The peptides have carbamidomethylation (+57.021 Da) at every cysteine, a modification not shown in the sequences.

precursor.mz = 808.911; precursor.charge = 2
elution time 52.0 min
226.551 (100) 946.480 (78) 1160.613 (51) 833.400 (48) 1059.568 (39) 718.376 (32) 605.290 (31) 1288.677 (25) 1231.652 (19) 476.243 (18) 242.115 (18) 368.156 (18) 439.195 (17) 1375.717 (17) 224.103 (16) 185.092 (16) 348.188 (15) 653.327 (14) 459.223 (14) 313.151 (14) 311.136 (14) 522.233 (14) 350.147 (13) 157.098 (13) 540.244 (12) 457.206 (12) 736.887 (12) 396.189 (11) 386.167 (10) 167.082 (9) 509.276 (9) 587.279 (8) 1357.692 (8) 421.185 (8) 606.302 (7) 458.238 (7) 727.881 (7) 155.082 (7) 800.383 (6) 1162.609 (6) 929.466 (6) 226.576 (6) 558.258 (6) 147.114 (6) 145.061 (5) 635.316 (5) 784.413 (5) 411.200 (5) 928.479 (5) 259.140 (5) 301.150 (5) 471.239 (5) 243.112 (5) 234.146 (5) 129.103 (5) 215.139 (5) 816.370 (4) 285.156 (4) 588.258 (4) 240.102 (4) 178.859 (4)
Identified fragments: 946.480 = y(8); 1160.613 = y(10); 833.400 = y(7); 1059.568 = y(9); 718.376 = y(6); 605.290 = y(5); 1288.677 = y(12); 1231.652 = y(11); 476.243 = y(4); 242.115 = b(3); 368.156 = b(5)-H2O; 439.195 = b(6)-H2O; 1375.717 = y(13); 224.103 = b(3)-H2O; 185.092 = int. PS; 348.188 = y(3); 653.327 = b(8)-H2O; 459.223 = y(4)-NH3; 313.151 = int. PSGA; 311.136 = b(4)-H2O; 157.098 = int. PS-CO; 540.244 = b(7)-H2O; 457.206 = b(6); 736.887 = y(14) 2+; 386.167 = b(5); 167.082 = int. PS-H2O; 587.279 = y(5)-H2O; 1357.692 = y(13)-H2O; 458.238 = y(4)-H2O; 727.881 = y(14)-H2O 2+; 155.082 = int. GP; 929.466 = y(8)-NH3; 558.258 = b(7); 147.114 = y(1); 145.061 = b(2); 784.413 = b(9); 928.479 = y(8)-H2O; 234.146 = y(2); 129.103 = y(1)-H2O; 215.139 = int. TI; 816.370 = y(7)-NH3; 588.258 = y(5)-NH3
Candidates:
  SGPSGATIIDIEQNSK, probability 99%
Elemental formula: C67H113N19O27; Observed mass: 1615.807 Da; Peptide ends: one end was not made by the enzyme

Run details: The sample material stems from Fomitopsis pinicola. The digestion used trypsin. Spectra from Orbitrap Exploris 480.